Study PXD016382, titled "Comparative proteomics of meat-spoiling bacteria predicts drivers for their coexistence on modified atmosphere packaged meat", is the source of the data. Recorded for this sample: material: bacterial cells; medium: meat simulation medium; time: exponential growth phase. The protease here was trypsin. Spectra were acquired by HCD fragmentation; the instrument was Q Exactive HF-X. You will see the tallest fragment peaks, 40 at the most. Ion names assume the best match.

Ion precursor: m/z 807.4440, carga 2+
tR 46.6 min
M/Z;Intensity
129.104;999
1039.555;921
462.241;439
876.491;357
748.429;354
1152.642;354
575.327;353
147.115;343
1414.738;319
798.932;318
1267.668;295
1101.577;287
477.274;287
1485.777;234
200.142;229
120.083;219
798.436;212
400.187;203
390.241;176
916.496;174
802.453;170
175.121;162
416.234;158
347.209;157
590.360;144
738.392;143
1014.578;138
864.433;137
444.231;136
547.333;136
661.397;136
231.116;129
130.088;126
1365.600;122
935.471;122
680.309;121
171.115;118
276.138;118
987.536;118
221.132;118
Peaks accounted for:
147.115,y1
390.241,y4
477.274,y5
590.360,y6
661.397,y7
748.429,y8
876.491,y9
1039.555,y10
1152.642,y11
1267.668,y12
1414.738,y13
1485.777,y14
200.142,b2
347.209,b3
462.241,b4
575.327,b5
738.392,b6
129.104,y1-H2O
130.088,y1-NH3
444.231,b4-H2O
935.471,b8-H2O
547.333,a5
798.436,precursor-H2O++
798.932,precursor-NH3++
120.083,imm(F)
Assignment: KAFDIYQSALSSGVK
Confidence in the match: near certain
Modified residues: none | Molecular formula: C73H116N18O23 | Error: +17.0 ppm | Intensity explained: 77% | Bonds covered: 12 of 14 | From protein: Glucosamine-6-phosphate deaminase (nagB, A0A9Q3SZ62) | Position in protein: 15-29 | Observed mass: 1612.873 Da